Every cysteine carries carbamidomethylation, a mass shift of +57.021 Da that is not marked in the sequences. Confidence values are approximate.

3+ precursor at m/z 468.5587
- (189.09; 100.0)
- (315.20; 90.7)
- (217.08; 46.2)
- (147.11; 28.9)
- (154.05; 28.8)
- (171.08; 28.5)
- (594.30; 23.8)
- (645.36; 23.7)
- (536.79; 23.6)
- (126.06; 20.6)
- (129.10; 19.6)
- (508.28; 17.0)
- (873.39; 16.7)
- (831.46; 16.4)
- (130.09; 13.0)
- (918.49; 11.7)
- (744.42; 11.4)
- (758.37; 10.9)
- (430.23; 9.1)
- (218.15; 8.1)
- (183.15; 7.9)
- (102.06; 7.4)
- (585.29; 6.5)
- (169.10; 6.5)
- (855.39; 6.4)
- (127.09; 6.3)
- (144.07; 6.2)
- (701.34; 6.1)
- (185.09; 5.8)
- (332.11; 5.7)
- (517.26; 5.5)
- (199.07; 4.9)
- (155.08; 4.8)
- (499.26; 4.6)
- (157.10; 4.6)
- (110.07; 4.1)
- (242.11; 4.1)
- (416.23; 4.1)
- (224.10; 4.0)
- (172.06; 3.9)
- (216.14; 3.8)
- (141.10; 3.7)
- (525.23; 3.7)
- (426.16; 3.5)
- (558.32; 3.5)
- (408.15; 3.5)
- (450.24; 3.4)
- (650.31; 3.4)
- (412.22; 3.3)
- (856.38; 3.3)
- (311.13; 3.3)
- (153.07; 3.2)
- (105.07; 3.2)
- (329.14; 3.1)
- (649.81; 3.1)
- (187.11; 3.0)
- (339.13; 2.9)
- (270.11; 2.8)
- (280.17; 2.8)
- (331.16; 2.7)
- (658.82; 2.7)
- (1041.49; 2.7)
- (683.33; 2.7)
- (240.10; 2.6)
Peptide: SEDGPSSVSKDPAK (0.99)
Mods: none
Formula: C57H94N16O25
Error: -2.4 ppm
Explained intensity: 74%
Bond coverage: 13 of 13
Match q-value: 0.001
Neutral mass: 1402.654 Da
Termini: one end was not made by the enzyme
Fragment annotation:
m/z 102.06: imm. E
m/z 127.09: int(GP-CO)
m/z 129.10: y1-H2O
m/z 130.09: y1-NH3
m/z 141.10: int(PA-CO)
m/z 147.11: y1
m/z 155.08: int(GP)
m/z 157.10: int(PS-CO)
m/z 169.10: int(PA)
m/z 185.09: int(PS)
m/z 187.11: int(SV)
m/z 189.09: a2
m/z 199.07: b2-H2O
m/z 216.14: int(SK)
m/z 217.08: b2
m/z 218.15: y2
m/z 224.10: int(GPS-H2O)
m/z 242.11: int(GPS)
m/z 270.11: int(DGP)
m/z 315.20: y3
m/z 329.14: int(GPSS)
m/z 331.16: int(SKD)
m/z 332.11: b3
m/z 412.22: y4-H2O
m/z 416.23: y8²⁺
m/z 430.23: y4
m/z 508.28: y10²⁺
m/z 536.79: y11²⁺
m/z 558.32: y5
m/z 585.29: y12-H2O²⁺
m/z 594.30: y12²⁺
m/z 645.36: y6
m/z 649.81: y13-H2O²⁺
m/z 650.31: y13-NH3²⁺
m/z 658.82: y13²⁺
m/z 744.42: y7
m/z 831.46: y8
m/z 918.49: y9

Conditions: Proteins were subjected to digestion with trypsin. The peptides were measured on Q Exactive.